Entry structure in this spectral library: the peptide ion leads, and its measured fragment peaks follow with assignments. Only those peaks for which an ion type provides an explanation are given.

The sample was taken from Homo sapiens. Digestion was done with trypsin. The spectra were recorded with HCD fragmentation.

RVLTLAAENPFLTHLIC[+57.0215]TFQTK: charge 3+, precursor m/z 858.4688
[248.160]=31 (y2)
[574.302]=20 (y9^2)
[654.438]=24 (b6)
[725.467]=23 (b7)
[782.431]=24 (b14^2)
[784.364]=29 (y6)
[838.975]=22 (b15^2)
[852.469]=23 (precursor-H2O^3)
[852.785]=29 (precursor-NH3^3)
[854.519]=31 (b8)
[895.515]=16 (b16^2)
[897.450]=49 (y7)
[951.489]=18 (y16-H2O^2)
[968.551]=100 (b9)
[1010.536]=43 (y8)
[1147.597]=25 (y9)
[1212.690]=22 (b11)
[1248.635]=36 (y10)
[1325.766]=21 (b12)
[1361.724]=15 (y11)
[1426.802]=23 (b13)
Chance of being right: 99%

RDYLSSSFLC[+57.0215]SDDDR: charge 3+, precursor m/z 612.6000
[120.081]=100 (imm F)
[133.043]=15 (imm C(cam))
[136.076]=23 (imm Y)
[173.129]=12 (int(LS-CO))
[175.119]=33 (y1)
[201.123]=9 (int(LS))
[290.146]=41 (y2)
[384.134]=9 (y6^2)
[405.172]=17 (y3)
[435.199]=9 (b3)
[520.198]=12 (y4)
[548.282]=17 (b4)
[607.232]=52 (y5)
[635.314]=11 (b5)
[704.334]=11 (b6-H2O)
[722.346]=9 (b6)
[749.254]=6 (y6-H2O)
[750.238]=11 (y6-NH3)
[767.262]=92 (y6)
[781.382]=15 (a7)
[791.368]=43 (b7-H2O)
[809.378]=39 (b7)
[880.345]=37 (y7)
[928.451]=41 (a8)
[956.446]=60 (b8)
[1041.535]=17 (a9)
[1069.533]=14 (b9)
Chance of being right: 99%

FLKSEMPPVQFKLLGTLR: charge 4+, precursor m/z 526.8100
[120.081]=13 (imm F)
[169.134]=4 (int(PV-CO))
[175.119]=2 (y1)
[197.129]=2 (int(PV))
[217.082]=3 (int(SE))
[233.165]=12 (a2)
[261.160]=5 (b2)
[303.169]=3 (b5^2)
[325.188]=7 (int(PVQ))
[345.179]=2 (int(KSE))
[348.123]=3 (int(SEM))
[368.689]=8 (b6^2)
[389.252]=3 (b3)
[417.216]=10 (b7^2)
[422.240]=2 (int(PPVQ))
[424.600]=3 (y11^3)
[446.273]=16 (y4)
[456.951]=79 (y12^3)
[465.742]=4 (b8^2)
[472.257]=2 (int(PVQF))
[474.304]=3 (y8^2)
[476.219]=12 (int(KSEM))
[529.331]=11 (y9-H2O^2)
[529.826]=14 (y9-NH3^2)
[538.336]=12 (y9^2)
[559.358]=12 (y5)
[569.309]=2 (int(PPVQF))
[587.322]=5 (b5-H2O)
[587.871]=13 (y10^2)
[605.331]=24 (b5)
[615.354]=8 (y16^3)
[627.392]=2 (y11-H2O^2)
[627.883]=2 (y11-NH3^2)
[636.396]=100 (y11^2)
[653.050]=2 (y17^3)
[672.440]=10 (y6)
[684.922]=97 (y12^2)
[697.408]=3 (int(PPVQFK))
[718.359]=4 (b6-H2O)
[736.371]=50 (b6)
[800.533]=4 (y7)
[858.478]=2 (b15^2)
[947.604]=6 (y8)
[1075.667]=3 (y9)
Chance of being right: 90%

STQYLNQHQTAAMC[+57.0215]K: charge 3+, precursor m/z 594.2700
[101.071]=80 (imm Q)
[104.053]=42 (imm M)
[110.072]=50 (imm H)
[129.102]=35 (y1-H2O)
[130.086]=24 (y1-NH3)
[133.043]=26 (imm C(cam))
[136.076]=34 (imm Y)
[143.081]=58 (int(AA))
[147.113]=34 (y1)
[161.092]=58 (a2)
[171.076]=50 (b2-H2O)
[189.087]=41 (b2)
[228.133]=10 (int(LN))
[230.113]=14 (int(TQ))
[243.108]=12 (int(NQ))
[264.134]=18 (int(QY-CO))
[266.125]=11 (int(QH))
[289.133]=15 (y2-H2O)
[290.117]=10 (y2-NH3)
[292.129]=11 (int(QY))
[299.134]=28 (b3-H2O)
[307.143]=100 (y2)
[317.145]=11 (b3)
[438.183]=36 (y3)
[473.714]=24 (y8^2)
[509.218]=32 (y4)
[528.737]=16 (y9-H2O^2)
[529.233]=16 (y9-NH3^2)
[580.258]=28 (y5)
[586.247]=13 (y10-NH3^2)
[642.797]=11 (y11-NH3^2)
[651.307]=40 (y11^2)
[681.305]=50 (y6)
[724.328]=10 (y12-NH3^2)
[732.839]=53 (y12^2)
[787.860]=16 (y13-H2O^2)
[788.357]=45 (y13-NH3^2)
[792.336]=21 (y7-NH3)
[809.362]=38 (y7)
[946.422]=48 (y8)
[1188.522]=18 (y10)
Chance of being right: 90%

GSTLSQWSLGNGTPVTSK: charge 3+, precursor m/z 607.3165
[129.103]=19 (y1-H2O)
[147.114]=9 (y1)
[228.100]=32 (b3-H2O)
[234.147]=9 (y2)
[246.110]=8 (b3)
[266.163]=21 (y5^2)
[335.195]=32 (y3)
[341.184]=13 (b4-H2O)
[402.181]=8 (int(SQW))
[531.318]=100 (y5)
[689.388]=31 (y7)
[803.433]=24 (y8)
[843.429]=26 (y9-NH3)
[860.454]=65 (y9)
[973.547]=17 (y10)
[1060.569]=13 (y11)
Chance of being right: 99%